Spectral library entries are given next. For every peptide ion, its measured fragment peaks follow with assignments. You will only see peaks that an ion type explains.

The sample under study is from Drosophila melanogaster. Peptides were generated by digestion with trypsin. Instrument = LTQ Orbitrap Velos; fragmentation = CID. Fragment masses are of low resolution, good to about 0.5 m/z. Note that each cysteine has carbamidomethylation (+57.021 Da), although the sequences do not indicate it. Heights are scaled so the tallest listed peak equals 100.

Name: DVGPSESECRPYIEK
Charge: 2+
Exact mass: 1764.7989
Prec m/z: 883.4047
ProductMz	Relative [%]	assignment
649.44	14	y5
650.50	6	y5 iso1
748.11	38	y12 2+
776.63	88	y13 2+
805.56	7	y6
826.16	100	y14 2+
965.47	18	y7
966.46	8	y7 iso1
1094.57	7	y8
1117.51	11	b10
1118.55	6	b10 iso1
1164.54	6	y9-NH3
1181.58	17	y9
1182.60	12	y9 iso1
1490.77	10	b13
1491.84	6	b13 iso1
$$$$
Match probability: 0.99